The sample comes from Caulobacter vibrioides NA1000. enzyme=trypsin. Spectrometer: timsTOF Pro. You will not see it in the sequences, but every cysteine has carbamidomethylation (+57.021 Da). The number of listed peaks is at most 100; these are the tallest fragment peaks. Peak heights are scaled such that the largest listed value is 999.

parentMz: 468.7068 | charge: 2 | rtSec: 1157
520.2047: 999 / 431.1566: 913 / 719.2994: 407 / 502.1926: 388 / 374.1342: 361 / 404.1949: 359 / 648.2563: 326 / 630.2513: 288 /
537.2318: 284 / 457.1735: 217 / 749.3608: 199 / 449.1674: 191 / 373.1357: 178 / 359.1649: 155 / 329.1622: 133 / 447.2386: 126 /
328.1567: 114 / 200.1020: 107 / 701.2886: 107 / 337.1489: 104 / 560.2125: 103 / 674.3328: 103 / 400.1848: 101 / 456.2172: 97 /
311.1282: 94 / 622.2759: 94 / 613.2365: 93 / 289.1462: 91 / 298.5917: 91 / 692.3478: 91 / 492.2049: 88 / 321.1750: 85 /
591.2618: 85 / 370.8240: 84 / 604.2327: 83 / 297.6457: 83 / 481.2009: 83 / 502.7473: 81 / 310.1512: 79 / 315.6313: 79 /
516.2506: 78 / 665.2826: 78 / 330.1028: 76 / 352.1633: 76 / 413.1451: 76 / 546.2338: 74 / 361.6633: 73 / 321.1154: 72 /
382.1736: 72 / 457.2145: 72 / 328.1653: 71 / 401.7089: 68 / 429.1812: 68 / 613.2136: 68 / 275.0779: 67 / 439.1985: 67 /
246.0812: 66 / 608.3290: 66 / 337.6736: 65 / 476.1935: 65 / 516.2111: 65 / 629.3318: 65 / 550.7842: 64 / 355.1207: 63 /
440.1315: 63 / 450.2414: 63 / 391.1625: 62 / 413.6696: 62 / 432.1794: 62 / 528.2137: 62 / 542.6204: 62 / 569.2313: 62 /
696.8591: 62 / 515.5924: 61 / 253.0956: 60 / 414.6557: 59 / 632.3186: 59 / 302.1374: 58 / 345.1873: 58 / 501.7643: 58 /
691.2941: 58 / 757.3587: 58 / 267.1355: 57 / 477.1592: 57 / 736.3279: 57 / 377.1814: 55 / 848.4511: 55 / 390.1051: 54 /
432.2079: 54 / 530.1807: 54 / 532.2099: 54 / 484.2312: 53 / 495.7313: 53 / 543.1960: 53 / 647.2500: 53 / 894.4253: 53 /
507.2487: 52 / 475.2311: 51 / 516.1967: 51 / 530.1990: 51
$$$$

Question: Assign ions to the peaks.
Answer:
- y3 +AQA, 289.1462
- y7, 692.3478
- b4, 449.1674
- b5 +A, 520.2047
- b6 +Q, 648.2563
- b7 +A, 719.2994
- y2-H2O, 200.1020
- y4-NH3, 400.1848
- b3-H2O, 374.1342
- b4-H2O, 431.1566
- b5-H2O, 502.1926
- b6-H2O, 630.2513
- b7-H2O, 701.2886
- DFGA internal, 391.1625
- FGAQ internal, 404.1949

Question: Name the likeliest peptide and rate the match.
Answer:
1) EDFGAQAQA	98%